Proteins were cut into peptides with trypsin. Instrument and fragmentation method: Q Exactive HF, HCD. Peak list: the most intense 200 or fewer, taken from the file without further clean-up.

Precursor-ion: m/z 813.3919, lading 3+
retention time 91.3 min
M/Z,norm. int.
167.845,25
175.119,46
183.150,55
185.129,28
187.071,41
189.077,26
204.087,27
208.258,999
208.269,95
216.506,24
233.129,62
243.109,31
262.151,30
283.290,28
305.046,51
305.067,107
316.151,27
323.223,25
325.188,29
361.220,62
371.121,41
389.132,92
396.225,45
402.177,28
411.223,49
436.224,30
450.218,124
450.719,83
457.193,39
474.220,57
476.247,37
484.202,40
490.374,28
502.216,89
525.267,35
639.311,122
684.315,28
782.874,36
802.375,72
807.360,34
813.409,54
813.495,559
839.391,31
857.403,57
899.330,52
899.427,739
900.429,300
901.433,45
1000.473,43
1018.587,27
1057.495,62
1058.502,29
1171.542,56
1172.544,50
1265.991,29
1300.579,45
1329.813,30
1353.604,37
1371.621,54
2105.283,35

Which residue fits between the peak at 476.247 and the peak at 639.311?
Subtraction gives 163.064, which matches the residue mass of tyrosine (Y) (163.063).

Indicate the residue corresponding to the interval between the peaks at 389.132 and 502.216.
The gap is 113.084, which matches leucine or isoleucine (L/I), residue mass 113.084.

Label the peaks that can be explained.
175.12 [y1] | 185.13 [internal LA] | 187.07 [b2] | 243.11 [internal QN] | 262.15 [y2] | 316.15 [internal SDI] | 325.19 [internal NPL] | 361.22 [y3] | 371.12 [b4-H2O] | 389.13 [b4] | 396.23 [internal NPLA] | 411.22 [internal PLAE] | 450.22 [y7^2] | 450.72 [y7^2 isotope] | 474.22 [a5] | 476.25 [y4] | 484.20 [b5-H2O] | 502.22 [b5] | 525.27 [internal PLAEN] | 639.31 [y5] | 782.87 [y14-NH3^2] | 802.38 [y6] | 839.39 [b8-H2O] | 857.40 [b8] | 899.43 [y7] | 900.43 [y7 isotope] | 901.43 [y7 2nd isotope] | 1000.47 [y8] | 1057.50 [y9] | 1058.50 [y9 isotope] | 1171.54 [y10] | 1172.54 [y10 isotope] | 1300.58 [y11] | 1353.60 [y12-H2O] | 1371.62 [y12]

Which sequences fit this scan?
ADSDILQNPLAENGTPYYDVSR (confidence 99%)

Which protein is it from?
VIP peptides (Vip, P32648), residues 56 to 77.

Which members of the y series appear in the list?
y1, y2, y3, y4, y5, y6, y7, y8, y9, y10, y11 and y12.

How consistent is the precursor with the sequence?
The computed m/z is 813.3872; the error is therefore +5.8 ppm.